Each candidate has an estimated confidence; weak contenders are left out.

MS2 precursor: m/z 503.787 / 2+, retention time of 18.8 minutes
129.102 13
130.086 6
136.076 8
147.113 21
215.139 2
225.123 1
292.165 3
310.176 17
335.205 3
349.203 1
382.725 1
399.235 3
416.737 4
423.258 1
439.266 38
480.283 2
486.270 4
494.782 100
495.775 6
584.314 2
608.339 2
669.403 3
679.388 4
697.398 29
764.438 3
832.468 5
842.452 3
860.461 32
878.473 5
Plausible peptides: {"ELRQGLYK": 0.99}
Molecular formula: C45H75N13O13; Calculated mass: 1005.5607 Da; Explained intensity: 94%; Bonds covered: 7 of 7; Stretches of unproven order: none
Assigned peaks: y1-H2O (129.102), y1-NH3 (130.086), immonium Y (136.076), y1 (147.113), a2 (215.139), b2-H2O (225.123), y2-H2O (292.165), y2 (310.176), b6^2+ (349.203), y6^2+ (382.725), b3 (399.235), y3 (423.258), y7^2+ (439.266), y4 (480.283), p-H2O^2+ (494.782), b5 (584.314), y5 (608.339), a6 (669.403), b6-H2O (679.388), b6 (697.398), y6 (764.438), a7 (832.468), b7-H2O (842.452), b7 (860.461)

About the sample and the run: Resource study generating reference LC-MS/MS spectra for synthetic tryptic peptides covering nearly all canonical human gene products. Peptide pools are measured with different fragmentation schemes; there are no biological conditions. Fragmentation technique: HCD. The sample consists of synthetic peptides.